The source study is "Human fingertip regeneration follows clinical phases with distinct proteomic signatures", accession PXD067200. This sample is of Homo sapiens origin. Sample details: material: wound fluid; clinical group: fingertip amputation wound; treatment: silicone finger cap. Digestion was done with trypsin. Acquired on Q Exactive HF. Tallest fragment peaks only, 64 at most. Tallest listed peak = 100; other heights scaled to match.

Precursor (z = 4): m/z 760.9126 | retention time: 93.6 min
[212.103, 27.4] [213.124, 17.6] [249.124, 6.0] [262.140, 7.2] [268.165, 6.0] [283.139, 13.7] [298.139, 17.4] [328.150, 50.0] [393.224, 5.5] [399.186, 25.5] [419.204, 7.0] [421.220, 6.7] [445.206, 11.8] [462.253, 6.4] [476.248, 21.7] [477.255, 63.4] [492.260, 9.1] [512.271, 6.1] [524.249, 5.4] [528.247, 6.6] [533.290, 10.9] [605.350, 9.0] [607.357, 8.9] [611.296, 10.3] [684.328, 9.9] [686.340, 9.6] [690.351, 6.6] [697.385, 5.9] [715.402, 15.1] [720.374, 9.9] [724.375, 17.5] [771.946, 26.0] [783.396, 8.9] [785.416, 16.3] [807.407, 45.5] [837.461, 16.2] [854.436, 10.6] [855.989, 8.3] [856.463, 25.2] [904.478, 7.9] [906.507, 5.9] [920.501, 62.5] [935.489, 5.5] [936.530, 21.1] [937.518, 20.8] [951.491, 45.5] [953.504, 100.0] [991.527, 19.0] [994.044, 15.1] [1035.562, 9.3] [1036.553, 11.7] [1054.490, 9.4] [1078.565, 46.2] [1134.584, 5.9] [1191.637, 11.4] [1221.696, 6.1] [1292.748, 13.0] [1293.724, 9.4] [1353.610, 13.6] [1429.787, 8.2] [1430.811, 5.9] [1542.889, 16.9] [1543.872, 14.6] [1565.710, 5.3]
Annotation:
  262.140 y2 +DK
  462.253 y4 +SL
  533.290 y5 +A
  686.340 y6 +H(ox)
  785.416 y7 +V
  856.463 y8 +A
  953.504 y9 +P
  477.255 y9++
  611.296 b5
  724.375 b6 +L
  837.461 b7 +L
  936.530 b8 +V
  1221.696 b11 +TLA
  1292.748 b12 +A
  1429.787 b13 +H
  715.402 b13++
  1542.889 b14 +L
  771.946 b14++
  855.989 b16++ +PA
  920.501 b17++ +E
  994.044 b18++ +F
  935.489 y9-H2O
  1036.553 y10-H2O
  1035.562 b19-H2O++
  249.124 internal FT
  268.165 internal PAV
  298.139 internal PAE
  393.224 internal LAAH
  421.220 internal PAVH(ox)
  445.206 internal PAEF
Best hit: LLSHC(cam)LLVTLAAHLPAEFTPAVH(ox)ASLDK (prob. 90%)
PTMs: carbamidomethylation on C5 and oxidation on H23 | Elemental formula: C138H222N36O39S | Monoisotopic mass: 3039.6216 Da | Share of listed intensity explained: 51% | Bond coverage: 18 of 27 | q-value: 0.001 | From protein: Hemoglobin subunit alpha (HBA1, P69905) | Position in protein: 101-128 | Species: Homo sapiens | Observed mass: 3039.621 Da